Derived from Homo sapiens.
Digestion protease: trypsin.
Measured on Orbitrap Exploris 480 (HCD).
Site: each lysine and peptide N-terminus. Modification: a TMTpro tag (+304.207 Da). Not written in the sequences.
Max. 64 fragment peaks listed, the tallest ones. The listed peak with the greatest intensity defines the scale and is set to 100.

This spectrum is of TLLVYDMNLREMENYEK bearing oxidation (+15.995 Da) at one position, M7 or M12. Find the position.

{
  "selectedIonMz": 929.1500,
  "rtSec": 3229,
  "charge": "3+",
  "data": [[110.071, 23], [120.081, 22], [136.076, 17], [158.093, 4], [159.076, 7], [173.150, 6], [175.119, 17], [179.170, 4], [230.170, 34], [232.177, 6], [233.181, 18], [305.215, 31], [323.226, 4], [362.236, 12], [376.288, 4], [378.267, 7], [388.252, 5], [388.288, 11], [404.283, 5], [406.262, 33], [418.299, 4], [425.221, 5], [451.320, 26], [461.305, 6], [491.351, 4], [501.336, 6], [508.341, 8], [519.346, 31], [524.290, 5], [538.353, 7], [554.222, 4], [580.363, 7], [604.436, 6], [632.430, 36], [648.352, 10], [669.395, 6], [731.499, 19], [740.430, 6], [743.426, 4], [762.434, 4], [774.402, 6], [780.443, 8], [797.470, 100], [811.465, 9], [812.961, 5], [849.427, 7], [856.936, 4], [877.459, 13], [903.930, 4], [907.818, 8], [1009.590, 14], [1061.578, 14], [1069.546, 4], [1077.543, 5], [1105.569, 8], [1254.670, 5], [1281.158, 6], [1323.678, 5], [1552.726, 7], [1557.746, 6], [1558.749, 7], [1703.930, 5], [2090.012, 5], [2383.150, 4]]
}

M12, not M7, is consistent with b10(2+) at 762.434 and b8 at 1254.670. The answer is M12, corresponding to TLLVYDMNLREM(+15.99)ENYEK.

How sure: 99%
Annotated peaks: 136.076 is imm(Y), 305.215 is tag ion, 378.267 is a1, 406.262 is b1, 451.320 is y1, 491.351 is a2, 501.336 is b2-H2O, 519.346 is b2, 580.363 is y2, 604.436 is a3, 632.430 is b3, 731.499 is b4, 743.426 is y3, 762.434 is b10(2+), 907.818 is p-CH4SO(3+), 1009.590 is b6, 1069.546 is y6-CH4SO, 1254.670 is b8, 2090.012 is y14-CH4SO